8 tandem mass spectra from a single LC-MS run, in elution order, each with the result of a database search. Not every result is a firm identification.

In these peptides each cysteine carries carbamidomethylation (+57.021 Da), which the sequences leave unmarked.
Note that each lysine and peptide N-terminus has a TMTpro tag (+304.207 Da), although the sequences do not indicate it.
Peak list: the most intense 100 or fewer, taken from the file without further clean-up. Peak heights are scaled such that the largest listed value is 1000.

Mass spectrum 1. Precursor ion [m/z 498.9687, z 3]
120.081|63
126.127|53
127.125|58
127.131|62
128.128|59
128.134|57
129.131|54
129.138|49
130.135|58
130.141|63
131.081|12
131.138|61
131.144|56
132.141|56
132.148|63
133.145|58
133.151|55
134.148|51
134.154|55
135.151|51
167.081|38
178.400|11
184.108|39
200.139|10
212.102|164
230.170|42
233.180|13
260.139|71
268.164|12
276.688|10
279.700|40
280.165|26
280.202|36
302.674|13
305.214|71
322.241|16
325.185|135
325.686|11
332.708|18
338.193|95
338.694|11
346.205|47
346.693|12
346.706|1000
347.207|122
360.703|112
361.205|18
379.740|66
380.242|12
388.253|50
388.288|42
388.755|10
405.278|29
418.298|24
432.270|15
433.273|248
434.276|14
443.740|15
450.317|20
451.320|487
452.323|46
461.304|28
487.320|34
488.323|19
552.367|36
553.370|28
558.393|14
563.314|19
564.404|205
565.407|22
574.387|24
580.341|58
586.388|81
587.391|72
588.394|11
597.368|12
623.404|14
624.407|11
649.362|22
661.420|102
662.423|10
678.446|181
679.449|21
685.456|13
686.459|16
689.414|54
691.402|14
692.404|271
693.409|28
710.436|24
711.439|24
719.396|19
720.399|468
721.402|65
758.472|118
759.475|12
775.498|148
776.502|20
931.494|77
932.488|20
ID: QFS(-18.01)APNLK
Match confidence: 0.90
Mods: dehydration on S3
From protein: Isoform 3 of Kinesin-like protein KIF1B (KIF1B, O60333-3)
Measured neutral mass: 1493.884 Da
Identified fragments:
- y1, 451.320
- y2, 564.404
- y3, 678.446
- y4, 775.498
- y4²⁺, 388.253
- b1, 433.273
- b2, 580.341
- b3, 649.362
- b4, 720.399
- b6, 931.494
- y3-NH3, 661.420
- y4-NH3, 758.472
- y4-NH3²⁺, 379.740
- b2-NH3, 563.314
- a1, 405.278
- a4, 692.404
- internal PN-CO, 184.108
- internal PN, 212.102
- internal PNL, 325.185
- Imm-F, 120.081
- whole tag, 305.214
- reporter, 126.127
- reporter, 127.125
- reporter, 127.131
- reporter, 128.128
- reporter, 128.134
- reporter, 129.131
- reporter, 129.138
- reporter, 130.135
- reporter, 130.141
- reporter, 131.138
- reporter, 131.144
- reporter, 132.141
- reporter, 132.148
- reporter, 133.145
- reporter, 133.151
- reporter, 134.148
- reporter, 134.154
- reporter, 135.151
- y4-NH3²⁺+i, 380.242
- y4²⁺+i, 388.755
- b1+i, 434.276
- y1+i, 452.323
- y2+i, 565.407
- y3-NH3+i, 662.423
- y3+i, 679.449
- a4+i, 693.409
- b4+i, 721.402
- y4-NH3+i, 759.475
- y4+i, 776.502

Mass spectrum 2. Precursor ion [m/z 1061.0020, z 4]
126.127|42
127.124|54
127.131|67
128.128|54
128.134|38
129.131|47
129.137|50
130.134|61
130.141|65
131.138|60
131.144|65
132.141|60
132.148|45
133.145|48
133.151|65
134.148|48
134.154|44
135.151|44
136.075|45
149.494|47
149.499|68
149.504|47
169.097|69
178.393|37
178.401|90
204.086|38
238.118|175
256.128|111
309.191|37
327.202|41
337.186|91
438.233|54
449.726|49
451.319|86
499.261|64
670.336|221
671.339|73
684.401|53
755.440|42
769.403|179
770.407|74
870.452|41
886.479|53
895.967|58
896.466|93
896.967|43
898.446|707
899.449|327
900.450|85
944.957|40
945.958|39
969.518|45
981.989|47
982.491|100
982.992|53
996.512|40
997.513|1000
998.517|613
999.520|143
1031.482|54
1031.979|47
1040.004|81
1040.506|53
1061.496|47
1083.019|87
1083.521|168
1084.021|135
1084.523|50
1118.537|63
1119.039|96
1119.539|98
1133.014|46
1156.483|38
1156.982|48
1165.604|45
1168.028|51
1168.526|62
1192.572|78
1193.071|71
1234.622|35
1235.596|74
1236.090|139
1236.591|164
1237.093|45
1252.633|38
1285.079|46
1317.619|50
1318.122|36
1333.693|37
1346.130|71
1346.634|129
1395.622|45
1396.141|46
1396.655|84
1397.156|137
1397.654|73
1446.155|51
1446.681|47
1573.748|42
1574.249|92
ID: YSDVEVPASVTGYSFASDGDSGTCSPLRHS(+79.97)FQK selected as M+1
Match confidence: 0.80
Alternative assignments: YSDVEVPASVTGYSFASDGDSGTCS(+79.97)PLRHSFQK selected as M+1 0.15
These differ only in where the modification sits.
From protein: Alpha-adducin (ADD1, P35611)
Measured neutral mass: 4239.979 Da (M+1 peak)
Identified fragments (first sequence):
- y1, 451.319
- y13²⁺, 944.957
- b3, 670.336
- b4, 769.403
- b5, 898.446
- b6, 997.513
- b8, 1165.604
- b9, 1252.633
- y13-H3PO4²⁺, 895.967
- y15-H3PO4²⁺, 981.989
- y17-H3PO4²⁺, 1083.019
- y18-H3PO4²⁺, 1118.537
- y20-H3PO4²⁺, 1235.596
- b9-H2O, 1234.622
- b10-H2O, 1333.693
- a5, 870.452
- a6, 969.518
- internal PA, 169.097
- internal PAS-H2O, 238.118
- internal PAS, 256.128
- Imm-Y, 136.075
- reporter, 126.127
- reporter, 127.124
- reporter, 127.131
- reporter, 128.128
- reporter, 128.134
- reporter, 129.131
- reporter, 129.137
- reporter, 130.134
- reporter, 130.141
- reporter, 131.138
- reporter, 131.144
- reporter, 132.141
- reporter, 132.148
- reporter, 133.145
- reporter, 133.151
- reporter, 134.148
- reporter, 134.154
- reporter, 135.151
- b3+i, 671.339
- b4+i, 770.407
- y13-H3PO4²⁺+i, 896.466
- y13-H3PO4²⁺+2i, 896.967
- b5+i, 899.449
- b5+2i, 900.450
- y15-H3PO4²⁺+i, 982.491
- y15-H3PO4²⁺+2i, 982.992
- b6+i, 998.517
- b6+2i, 999.520
- y17-H3PO4²⁺+i, 1083.521
- y17-H3PO4²⁺+2i, 1084.021
- y17-H3PO4²⁺+3i, 1084.523
- y18-H3PO4²⁺+i, 1119.039
- y18-H3PO4²⁺+2i, 1119.539
- y20-H3PO4²⁺+i, 1236.090
- y20-H3PO4²⁺+2i, 1236.591
- y20-H3PO4²⁺+3i, 1237.093

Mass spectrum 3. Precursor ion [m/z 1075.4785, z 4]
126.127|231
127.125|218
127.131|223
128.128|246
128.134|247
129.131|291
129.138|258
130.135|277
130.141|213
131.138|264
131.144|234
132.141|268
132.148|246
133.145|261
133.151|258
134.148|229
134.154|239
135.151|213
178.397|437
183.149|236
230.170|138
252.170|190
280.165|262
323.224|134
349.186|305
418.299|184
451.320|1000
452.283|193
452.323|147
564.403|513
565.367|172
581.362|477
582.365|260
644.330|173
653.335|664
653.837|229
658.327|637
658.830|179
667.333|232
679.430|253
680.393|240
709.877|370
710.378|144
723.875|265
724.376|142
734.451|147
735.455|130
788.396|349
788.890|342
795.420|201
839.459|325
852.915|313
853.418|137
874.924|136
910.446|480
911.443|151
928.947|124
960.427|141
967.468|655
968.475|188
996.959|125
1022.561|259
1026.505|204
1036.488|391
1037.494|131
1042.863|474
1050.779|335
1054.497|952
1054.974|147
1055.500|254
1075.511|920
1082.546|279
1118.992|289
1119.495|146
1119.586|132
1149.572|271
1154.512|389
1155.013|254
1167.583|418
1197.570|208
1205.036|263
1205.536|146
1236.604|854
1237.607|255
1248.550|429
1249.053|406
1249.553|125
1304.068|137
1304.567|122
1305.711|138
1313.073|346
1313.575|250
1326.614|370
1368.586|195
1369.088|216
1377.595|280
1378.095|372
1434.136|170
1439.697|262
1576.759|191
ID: FLDDDGSIS(+79.97)PIEESTAEDEDATHLEDNECDIK selected as M+1
Match confidence: 0.99
Mods: phosphorylation on S9
From protein: TATA box-binding protein-associated factor RNA polymerase I subunit D (TAF1D, Q9H5J8)
Measured neutral mass: 4297.885 Da (M+1 peak)
Identified fragments:
- y1, 451.320
- y2, 564.403
- y3, 679.430
- y4, 839.459
- y6, 1082.546
- y7, 1197.570
- y8, 1326.614
- y9, 1439.697
- y10, 1576.759
- y12²⁺, 874.924
- y14²⁺, 996.959
- y16²⁺, 1118.992
- y17²⁺, 1154.512
- y18²⁺, 1205.036
- y19²⁺, 1248.550
- y20²⁺, 1313.073
- y21²⁺, 1377.595
- y22²⁺, 1434.136
- b1, 452.283
- b2, 565.367
- b3, 680.393
- b4, 795.420
- b5, 910.446
- b6, 967.468
- b7, 1054.497
- b8, 1167.583
- y20-H2O²⁺, 1304.068
- y21-H2O²⁺, 1368.586
- b7-H2O, 1036.488
- b8-H2O, 1149.572
- b9-H3PO4, 1236.604
- a7, 1026.505
- reporter, 126.127
- reporter, 127.125
- reporter, 127.131
- reporter, 128.128
- reporter, 128.134
- reporter, 129.131
- reporter, 129.138
- reporter, 130.135
- reporter, 130.141
- reporter, 131.138
- reporter, 131.144
- reporter, 132.141
- reporter, 132.148
- reporter, 133.145
- reporter, 133.151
- reporter, 134.148
- reporter, 134.154
- reporter, 135.151
- y1+i, 452.323
- b5+i, 911.443
- b6+i, 968.475
- b7-H2O+i, 1037.494
- b7+i, 1055.500
- y16²⁺+i, 1119.495
- y17²⁺+i, 1155.013
- y18²⁺+i, 1205.536
- b9-H3PO4+i, 1237.607
- y19²⁺+i, 1249.053
- y19²⁺+2i, 1249.553
- y20-H2O²⁺+i, 1304.567
- y20²⁺+i, 1313.575
- y21-H2O²⁺+i, 1369.088
- y21²⁺+i, 1378.095

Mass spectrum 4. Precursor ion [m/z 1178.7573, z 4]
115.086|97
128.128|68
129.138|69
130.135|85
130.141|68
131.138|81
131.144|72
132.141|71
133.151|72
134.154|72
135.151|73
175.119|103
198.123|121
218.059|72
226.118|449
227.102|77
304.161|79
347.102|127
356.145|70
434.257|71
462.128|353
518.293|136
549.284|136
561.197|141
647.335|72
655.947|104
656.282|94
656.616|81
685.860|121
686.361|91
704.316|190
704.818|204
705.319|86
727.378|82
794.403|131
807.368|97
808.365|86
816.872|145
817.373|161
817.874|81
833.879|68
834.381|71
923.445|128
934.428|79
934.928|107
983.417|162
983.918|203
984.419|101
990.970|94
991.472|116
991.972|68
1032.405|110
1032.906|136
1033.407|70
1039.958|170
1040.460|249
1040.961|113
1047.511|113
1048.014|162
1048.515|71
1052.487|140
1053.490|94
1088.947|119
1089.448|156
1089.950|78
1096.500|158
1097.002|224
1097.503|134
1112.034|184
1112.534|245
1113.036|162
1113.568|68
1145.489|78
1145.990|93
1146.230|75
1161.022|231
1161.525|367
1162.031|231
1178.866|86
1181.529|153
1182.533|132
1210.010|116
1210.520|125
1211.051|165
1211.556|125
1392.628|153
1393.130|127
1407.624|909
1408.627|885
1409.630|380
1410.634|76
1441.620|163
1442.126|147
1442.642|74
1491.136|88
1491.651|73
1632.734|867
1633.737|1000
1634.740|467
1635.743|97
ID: EDEEMKT(+79.97)DS(+79.97)DDLLEVCGEDVPQPEEEEFETIER selected as M+2
Match confidence: 0.99
Mods: phosphorylation on T7 and phosphorylation on S9
From protein: Chromodomain-helicase-DNA-binding protein 1 (CHD1, O14646)
Measured neutral mass: 4711.000 Da (M+2 peak)
Identified fragments:
- y1, 175.119
- y2, 304.161
- y4, 518.293
- y5, 647.335
- y6, 794.403
- y7, 923.445
- y8, 1052.487
- y9, 1181.529
- y11, 1407.624
- y11²⁺, 704.316
- y13, 1632.734
- y13²⁺, 816.872
- b1, 434.257
- b2, 549.284
- b4, 807.368
- b6²⁺, 685.860
- b8²⁺, 833.879
- b11²⁺, 1032.405
- b12²⁺, 1088.947
- b13²⁺, 1145.489
- b14²⁺, 1210.010
- b7-H3PO4²⁺, 727.378
- b11-H3PO4²⁺, 983.417
- b12-H3PO4²⁺, 1039.958
- b13-H3PO4²⁺, 1096.500
- b14-H3PO4²⁺, 1161.022
- internal PQ-CO, 198.123
- internal CG, 218.059
- internal PQ, 226.118
- internal PE, 227.102
- internal CGE, 347.102
- internal PEE, 356.145
- internal CGED, 462.128
- reporter, 128.128
- reporter, 129.138
- reporter, 130.135
- reporter, 130.141
- reporter, 131.138
- reporter, 131.144
- reporter, 132.141
- reporter, 133.151
- reporter, 134.154
- reporter, 135.151
- b6²⁺+i, 686.361
- y11²⁺+i, 704.818
- y11²⁺+2i, 705.319
- b4+i, 808.365
- y13²⁺+i, 817.373
- y13²⁺+2i, 817.874
- b8²⁺+i, 834.381
- b11-H3PO4²⁺+i, 983.918
- b11-H3PO4²⁺+2i, 984.419
- b11²⁺+i, 1032.906
- b11²⁺+2i, 1033.407
- b12-H3PO4²⁺+i, 1040.460
- b12-H3PO4²⁺+2i, 1040.961
- y8+i, 1053.490
- b12²⁺+i, 1089.448
- b12²⁺+2i, 1089.950
- b13-H3PO4²⁺+i, 1097.002
- b13-H3PO4²⁺+2i, 1097.503
- b13²⁺+i, 1145.990
- b14-H3PO4²⁺+i, 1161.525
- b14-H3PO4²⁺+2i, 1162.031
- y9+i, 1182.533
- b14²⁺+i, 1210.520
- y11+i, 1408.627
- y11+2i, 1409.630
- y11+3i, 1410.634
- y13+i, 1633.737
- y13+2i, 1634.740
- y13+3i, 1635.743

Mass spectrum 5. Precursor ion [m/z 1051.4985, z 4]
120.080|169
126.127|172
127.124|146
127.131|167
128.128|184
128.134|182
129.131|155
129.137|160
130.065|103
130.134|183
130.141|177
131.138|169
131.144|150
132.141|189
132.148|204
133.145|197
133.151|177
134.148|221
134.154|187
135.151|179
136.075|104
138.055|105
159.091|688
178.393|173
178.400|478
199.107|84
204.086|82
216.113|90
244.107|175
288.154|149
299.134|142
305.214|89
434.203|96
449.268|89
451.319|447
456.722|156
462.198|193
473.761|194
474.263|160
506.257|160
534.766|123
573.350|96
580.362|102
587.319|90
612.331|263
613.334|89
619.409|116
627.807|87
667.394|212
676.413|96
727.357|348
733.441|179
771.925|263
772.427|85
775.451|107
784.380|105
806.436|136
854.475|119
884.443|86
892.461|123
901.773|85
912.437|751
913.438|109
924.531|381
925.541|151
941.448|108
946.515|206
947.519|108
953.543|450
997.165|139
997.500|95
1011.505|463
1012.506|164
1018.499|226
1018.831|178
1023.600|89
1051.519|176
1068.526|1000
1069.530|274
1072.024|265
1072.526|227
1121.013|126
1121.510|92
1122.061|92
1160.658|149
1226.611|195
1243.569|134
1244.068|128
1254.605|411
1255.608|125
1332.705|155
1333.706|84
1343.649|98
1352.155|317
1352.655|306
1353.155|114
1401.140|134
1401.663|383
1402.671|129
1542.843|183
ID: GSYN(+0.98)GQVGWFPSNYVTEEGDS(+79.97)PLGDHVGSLSEK selected as M+1
Match confidence: 0.90
Mods: deamidation on N4 and phosphorylation on S21
From protein: SH2/SH3 adapter protein NCK1 (NCK1, P16333)
Measured neutral mass: 4201.965 Da (M+1 peak)
Identified fragments:
- y1, 451.319
- y2, 580.362
- y3, 667.394
- y6, 924.531
- y7, 1023.600
- y8, 1160.658
- y10, 1332.705
- y12, 1542.843
- y12²⁺, 771.925
- y15²⁺, 941.448
- y18²⁺, 1121.013
- y23²⁺, 1401.140
- b2, 449.268
- b3, 612.331
- b4, 727.357
- b5, 784.380
- b6, 912.437
- b7, 1011.505
- b8, 1068.526
- b9, 1254.605
- b10, 1401.663
- y13-H3PO4²⁺, 806.436
- y15-H3PO4²⁺, 892.461
- y18-H3PO4²⁺, 1072.024
- y20-NH3²⁺, 1243.569
- y23-H3PO4²⁺, 1352.155
- a6, 884.443
- a9, 1226.611
- internal GW-CO, 216.113
- internal GW, 244.107
- internal SLS, 288.154
- internal PSN, 299.134
- internal PSNY, 462.198
- Imm-F, 120.080
- Imm-Y, 136.075
- Imm-W, 159.091
- whole tag, 305.214
- reporter, 126.127
- reporter, 127.124
- reporter, 127.131
- reporter, 128.128
- reporter, 128.134
- reporter, 129.131
- reporter, 129.137
- reporter, 130.134
- reporter, 130.141
- reporter, 131.138
- reporter, 131.144
- reporter, 132.141
- reporter, 132.148
- reporter, 133.145
- reporter, 133.151
- reporter, 134.148
- reporter, 134.154
- reporter, 135.151
- b3+i, 613.334
- y12²⁺+i, 772.427
- b6+i, 913.438
- y6+i, 925.541
- b7+i, 1012.506
- b8+i, 1069.530
- y18-H3PO4²⁺+i, 1072.526
- y18²⁺+i, 1121.510
- y20-NH3²⁺+i, 1244.068
- b9+i, 1255.608
- y10+i, 1333.706
- y23-H3PO4²⁺+i, 1352.655
- y23-H3PO4²⁺+2i, 1353.155
- b10+i, 1402.671

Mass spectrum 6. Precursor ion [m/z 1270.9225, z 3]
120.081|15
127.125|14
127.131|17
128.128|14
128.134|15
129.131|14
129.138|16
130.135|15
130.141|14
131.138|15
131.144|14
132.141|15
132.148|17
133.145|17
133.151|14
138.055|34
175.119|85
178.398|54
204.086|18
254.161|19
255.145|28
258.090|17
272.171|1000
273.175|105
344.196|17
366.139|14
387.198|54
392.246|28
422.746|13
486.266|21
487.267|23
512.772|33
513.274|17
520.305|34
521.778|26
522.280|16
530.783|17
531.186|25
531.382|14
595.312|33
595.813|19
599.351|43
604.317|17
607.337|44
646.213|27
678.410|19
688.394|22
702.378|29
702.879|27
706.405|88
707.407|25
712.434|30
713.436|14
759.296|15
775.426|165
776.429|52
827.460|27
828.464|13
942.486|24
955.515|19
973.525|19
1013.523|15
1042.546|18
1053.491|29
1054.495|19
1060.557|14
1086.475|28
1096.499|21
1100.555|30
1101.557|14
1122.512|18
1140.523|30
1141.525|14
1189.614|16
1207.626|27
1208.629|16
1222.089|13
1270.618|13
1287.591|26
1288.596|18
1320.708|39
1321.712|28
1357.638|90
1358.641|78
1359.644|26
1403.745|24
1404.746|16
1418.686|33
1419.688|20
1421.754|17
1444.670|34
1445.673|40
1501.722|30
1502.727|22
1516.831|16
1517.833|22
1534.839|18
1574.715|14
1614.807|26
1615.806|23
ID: SQSVS(+79.97)PTSFLTISNEGSEESPCSADDLLVDPR selected as M+2
Match confidence: 0.99
Mods: phosphorylation on S5
From protein: Protein FAM117B (FAM117B, Q6P1L5)
Measured neutral mass: 3809.746 Da (M+2 peak)
Identified fragments:
- y1, 175.119
- y2, 272.171
- y3, 387.198
- y4, 486.266
- y5, 599.351
- y6, 712.434
- y7, 827.460
- y8, 942.486
- y9, 1013.523
- y10, 1100.555
- y12, 1357.638
- y13, 1444.670
- b1, 392.246
- b2, 520.305
- b3, 607.337
- b4, 706.405
- b10, 1418.686
- y2-H2O, 254.161
- y2-NH3, 255.145
- b4-H2O, 688.394
- b5-H3PO4, 775.426
- b7-H3PO4, 973.525
- b7-H2O, 1053.491
- b8-H3PO4, 1060.557
- b8-H2O, 1140.523
- b9-H3PO4, 1207.626
- b9-H2O, 1287.591
- b10-H3PO4, 1320.708
- b11-H3PO4, 1421.754
- b11-H2O, 1501.722
- b12-H3PO4, 1534.839
- b12-H2O, 1614.807
- a4, 678.410
- internal PC, 258.090
- internal PCSAD, 531.186
- internal PCSADD, 646.213
- Imm-F, 120.081
- reporter, 127.125
- reporter, 127.131
- reporter, 128.128
- reporter, 128.134
- reporter, 129.131
- reporter, 129.138
- reporter, 130.135
- reporter, 130.141
- reporter, 131.138
- reporter, 131.144
- reporter, 132.141
- reporter, 132.148
- reporter, 133.145
- reporter, 133.151
- y2+i, 273.175
- b4+i, 707.407
- y6+i, 713.436
- b5-H3PO4+i, 776.429
- y7+i, 828.464
- b7-H2O+i, 1054.495
- y10+i, 1101.557
- b8-H2O+i, 1141.525
- b9-H3PO4+i, 1208.629
- b9-H2O+i, 1288.596
- b10-H3PO4+i, 1321.712
- y12+i, 1358.641
- y12+2i, 1359.644
- b10+i, 1419.688
- y13+i, 1445.673
- b11-H2O+i, 1502.727
- b12-H2O+i, 1615.806

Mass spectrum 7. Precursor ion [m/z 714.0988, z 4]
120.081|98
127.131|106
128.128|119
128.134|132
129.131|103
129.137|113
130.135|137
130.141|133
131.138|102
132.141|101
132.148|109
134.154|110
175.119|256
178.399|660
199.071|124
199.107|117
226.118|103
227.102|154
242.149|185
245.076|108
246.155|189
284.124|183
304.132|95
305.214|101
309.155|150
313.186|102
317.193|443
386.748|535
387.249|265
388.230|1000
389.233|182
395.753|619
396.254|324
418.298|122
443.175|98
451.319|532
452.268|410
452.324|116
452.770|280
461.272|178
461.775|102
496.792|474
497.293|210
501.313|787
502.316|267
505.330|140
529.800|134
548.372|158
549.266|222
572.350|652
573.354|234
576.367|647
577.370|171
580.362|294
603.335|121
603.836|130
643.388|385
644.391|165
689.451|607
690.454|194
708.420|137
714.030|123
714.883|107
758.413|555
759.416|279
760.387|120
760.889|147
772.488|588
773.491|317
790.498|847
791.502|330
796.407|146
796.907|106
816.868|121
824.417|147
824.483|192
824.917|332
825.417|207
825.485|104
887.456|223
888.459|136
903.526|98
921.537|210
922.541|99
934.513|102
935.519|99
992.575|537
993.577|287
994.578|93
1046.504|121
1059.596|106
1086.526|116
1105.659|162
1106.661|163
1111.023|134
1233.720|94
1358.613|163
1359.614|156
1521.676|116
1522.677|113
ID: LSAITMALQYGSES(+79.97)EEDAALAAAR selected as M+1
Match confidence: 0.80
Alternative assignments: LSAITMALQYGS(+79.97)ESEEDAALAAAR selected as M+1 0.20
These differ only in where the modification sits.
From protein: Protein polybromo-1 (PBRM1, Q86U86)
Measured neutral mass: 2852.366 Da (M+1 peak)
Identified fragments (first sequence):
- y1, 175.119
- y2, 246.155
- y3, 317.193
- y4, 388.230
- y5, 501.313
- y6, 572.350
- y7, 643.388
- y8, 758.413
- y9, 887.456
- b1, 418.298
- b2, 505.330
- b3, 576.367
- b4, 689.451
- b5, 790.498
- b6, 921.537
- b7, 992.575
- b8, 1105.659
- b9, 1233.720
- y14-H3PO4, 1358.613
- y15-H3PO4, 1521.676
- b5-H2O, 772.488
- b6-H2O, 903.526
- a3, 548.372
- internal LQ, 242.149
- internal ED, 245.076
- internal TMA, 304.132
- internal ALQ, 313.186
- whole tag, 305.214
- reporter, 127.131
- reporter, 128.128
- reporter, 128.134
- reporter, 129.131
- reporter, 129.137
- reporter, 130.135
- reporter, 130.141
- reporter, 131.138
- reporter, 132.141
- reporter, 132.148
- reporter, 134.154
- y4+i, 389.233
- y5+i, 502.316
- y6+i, 573.354
- b3+i, 577.370
- y7+i, 644.391
- b4+i, 690.454
- y8+i, 759.416
- b5-H2O+i, 773.491
- b5+i, 791.502
- y9+i, 888.459
- b6+i, 922.541
- b7+i, 993.577
- b7+2i, 994.578
- b8+i, 1106.661
- y14-H3PO4+i, 1359.614
- y15-H3PO4+i, 1522.677

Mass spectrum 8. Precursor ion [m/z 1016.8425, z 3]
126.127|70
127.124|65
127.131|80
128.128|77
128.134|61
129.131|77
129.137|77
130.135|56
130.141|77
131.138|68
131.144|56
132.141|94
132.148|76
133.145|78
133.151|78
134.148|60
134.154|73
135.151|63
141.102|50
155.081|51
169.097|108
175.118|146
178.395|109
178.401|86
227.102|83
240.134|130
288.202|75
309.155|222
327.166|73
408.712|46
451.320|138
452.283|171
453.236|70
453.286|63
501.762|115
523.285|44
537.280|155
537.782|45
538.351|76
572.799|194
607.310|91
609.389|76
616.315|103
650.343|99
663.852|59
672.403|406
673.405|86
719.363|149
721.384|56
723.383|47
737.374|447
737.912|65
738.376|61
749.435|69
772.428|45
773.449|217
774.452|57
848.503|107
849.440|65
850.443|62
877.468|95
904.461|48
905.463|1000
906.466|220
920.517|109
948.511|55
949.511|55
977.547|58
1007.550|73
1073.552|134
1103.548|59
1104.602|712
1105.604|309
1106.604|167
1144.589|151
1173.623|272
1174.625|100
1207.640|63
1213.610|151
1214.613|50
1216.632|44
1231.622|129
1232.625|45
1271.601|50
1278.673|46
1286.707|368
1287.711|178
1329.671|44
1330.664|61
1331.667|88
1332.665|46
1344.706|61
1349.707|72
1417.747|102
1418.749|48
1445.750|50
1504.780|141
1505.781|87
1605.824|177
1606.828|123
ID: GNSSSPAPAASITSMLS(+79.97)PSFTPTSVIR selected as M+1
Match confidence: 0.99
Mods: phosphorylation on S17
From protein: Eukaryotic translation initiation factor 4E transporter (EIF4ENIF1, Q9NRA8)
Measured neutral mass: 3047.506 Da (M+1 peak)
Identified fragments:
- y1, 175.118
- y2, 288.202
- y6, 672.403
- y7, 773.449
- y8, 920.517
- y9, 1007.550
- y10, 1104.602
- y11, 1271.601
- b4, 650.343
- b5, 737.374
- b7, 905.463
- b9, 1073.552
- b10, 1144.589
- b11, 1231.622
- b12, 1344.706
- b13, 1445.750
- y11-H3PO4, 1173.623
- y12-H3PO4, 1286.707
- y13-H3PO4, 1417.747
- y14-H3PO4, 1504.780
- y15-H3PO4, 1605.824
- b5-H2O, 719.363
- b11-H2O, 1213.610
- a7, 877.468
- internal PA-CO, 141.102
- internal PA, 169.097
- internal APA, 240.134
- internal PAAS, 327.166
- reporter, 126.127
- reporter, 127.124
- reporter, 127.131
- reporter, 128.128
- reporter, 128.134
- reporter, 129.131
- reporter, 129.137
- reporter, 130.135
- reporter, 130.141
- reporter, 131.138
- reporter, 131.144
- reporter, 132.141
- reporter, 132.148
- reporter, 133.145
- reporter, 133.151
- reporter, 134.148
- reporter, 134.154
- reporter, 135.151
- y6+i, 673.405
- b5+i, 738.376
- y7+i, 774.452
- b7+i, 906.466
- y10+i, 1105.604
- y10+2i, 1106.604
- y11-H3PO4+i, 1174.625
- b11-H2O+i, 1214.613
- b11+i, 1232.625
- y12-H3PO4+i, 1287.711
- y13-H3PO4+i, 1418.749
- y14-H3PO4+i, 1505.781
- y15-H3PO4+i, 1606.828

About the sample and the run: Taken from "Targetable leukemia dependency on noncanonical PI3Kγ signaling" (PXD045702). Sample organism: Homo sapiens. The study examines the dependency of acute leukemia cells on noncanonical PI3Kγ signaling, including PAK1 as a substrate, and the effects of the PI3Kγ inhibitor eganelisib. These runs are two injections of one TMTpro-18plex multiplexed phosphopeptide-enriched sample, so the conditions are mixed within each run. Urea lysis, reduction/alkylation, LysC/trypsin digestion, TMTpro-18plex labelling, Fe-NTA phosphopeptide enrichment (mini-phos), StageTip desalting; nanoLC on Accucore C18 column, Orbitrap Fusion Lumos with FAIMSpro, high-resolution MS2. Sample details: extract: phosphopeptide enrichment (Fe-NTA). Digested with trypsin. Instrument = Orbitrap Fusion Lumos; fragmentation = HCD.